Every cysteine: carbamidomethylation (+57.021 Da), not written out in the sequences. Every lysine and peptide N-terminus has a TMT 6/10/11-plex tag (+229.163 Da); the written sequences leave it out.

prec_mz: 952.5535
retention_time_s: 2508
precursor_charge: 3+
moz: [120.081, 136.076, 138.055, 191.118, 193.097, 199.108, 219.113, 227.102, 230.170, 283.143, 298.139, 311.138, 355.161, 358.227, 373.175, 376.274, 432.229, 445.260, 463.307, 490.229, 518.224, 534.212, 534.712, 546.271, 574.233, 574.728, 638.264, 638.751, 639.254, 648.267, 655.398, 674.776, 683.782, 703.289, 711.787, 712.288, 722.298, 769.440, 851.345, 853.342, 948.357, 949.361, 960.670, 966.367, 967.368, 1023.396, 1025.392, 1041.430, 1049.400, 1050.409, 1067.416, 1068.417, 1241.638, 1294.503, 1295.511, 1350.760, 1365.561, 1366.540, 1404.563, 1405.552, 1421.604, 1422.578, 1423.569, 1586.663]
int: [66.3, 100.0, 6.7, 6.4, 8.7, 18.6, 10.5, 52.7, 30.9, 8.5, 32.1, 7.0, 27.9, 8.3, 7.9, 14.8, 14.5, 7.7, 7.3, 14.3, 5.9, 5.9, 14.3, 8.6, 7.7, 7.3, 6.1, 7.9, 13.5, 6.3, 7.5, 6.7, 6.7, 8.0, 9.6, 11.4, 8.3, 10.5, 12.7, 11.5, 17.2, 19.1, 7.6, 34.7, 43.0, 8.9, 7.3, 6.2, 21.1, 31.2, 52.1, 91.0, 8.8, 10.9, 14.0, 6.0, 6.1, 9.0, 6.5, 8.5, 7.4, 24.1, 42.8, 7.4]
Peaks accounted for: {"y1": 376.274, "y4": 960.670, "b1": 358.227, "b2": 445.260, "b4": 655.398, "b5": 769.440, "b9": 1241.638, "intact tag": 230.170}
Ranked matches: {"QSPINIDEDLTQVNVNLKK": 0.90}
Precursor error: +0.5 ppm; Bonds covered: 7 of 18; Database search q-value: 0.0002; Protein's organism: Homo sapiens; Precursor neutral mass: 2854.639 Da

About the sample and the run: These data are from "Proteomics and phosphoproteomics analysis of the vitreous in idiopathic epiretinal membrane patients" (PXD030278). The sample is from Homo sapiens. The sample: material: vitreous humor. Digestion enzyme: trypsin. The measurements used Orbitrap Exploris 480 as the mass spectrometer and HCD for fragmentation.